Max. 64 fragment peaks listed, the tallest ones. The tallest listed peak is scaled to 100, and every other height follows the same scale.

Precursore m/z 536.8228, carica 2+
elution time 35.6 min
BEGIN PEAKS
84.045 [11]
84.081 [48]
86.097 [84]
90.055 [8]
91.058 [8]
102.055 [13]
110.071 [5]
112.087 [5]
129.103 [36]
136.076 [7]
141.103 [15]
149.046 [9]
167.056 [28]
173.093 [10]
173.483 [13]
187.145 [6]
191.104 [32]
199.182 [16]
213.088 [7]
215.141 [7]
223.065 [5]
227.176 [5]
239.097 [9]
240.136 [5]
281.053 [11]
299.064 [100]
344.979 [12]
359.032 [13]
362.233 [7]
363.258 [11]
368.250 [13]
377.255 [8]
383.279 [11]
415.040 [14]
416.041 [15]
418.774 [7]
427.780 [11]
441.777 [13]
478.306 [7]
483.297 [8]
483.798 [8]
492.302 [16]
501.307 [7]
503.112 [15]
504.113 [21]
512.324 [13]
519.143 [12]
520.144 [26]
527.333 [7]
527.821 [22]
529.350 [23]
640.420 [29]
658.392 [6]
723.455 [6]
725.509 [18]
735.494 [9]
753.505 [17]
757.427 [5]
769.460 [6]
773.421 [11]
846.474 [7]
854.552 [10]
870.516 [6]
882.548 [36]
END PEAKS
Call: LLREKLETA
Conf.: 99%
Formula: C47H85N13O15
Calculated monoisotopic mass: 1071.6288 Da
Protein: Kinesin-like protein KIF1A (KIF1A, Q12756)
Measured neutral mass: 1071.631 Da
Peak identities: 90.06 = y1, 191.10 = y2, 846.47 = y7, 227.18 = b2, 383.28 = b3, 512.32 = b4, 640.42 = b5, 753.51 = b6, 377.26 = b6(2+), 882.55 = b7, 441.78 = b7(2+), 492.30 = b8(2+), 173.09 = y2-18, 735.49 = b6-18, 368.25 = b6-18(2+), 483.30 = b8-18(2+), 199.18 = a2, 725.51 = a6, 854.55 = a7, 527.82 = precursor-18(2+), 527.33 = internal LREK, 84.05 = immonium E-18, 84.08 = immonium K-17, 86.10 = immonium L/I, 102.06 = immonium E, 112.09 = immonium R-17, 483.80 = b8-18(2+)+i

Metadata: This sample is of Homo sapiens origin. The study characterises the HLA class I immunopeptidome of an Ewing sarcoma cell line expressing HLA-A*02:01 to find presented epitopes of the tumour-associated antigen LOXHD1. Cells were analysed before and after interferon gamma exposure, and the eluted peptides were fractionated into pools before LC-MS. The peptides were measured without protease digestion. Data were collected with HCD fragmentation on Orbitrap Fusion.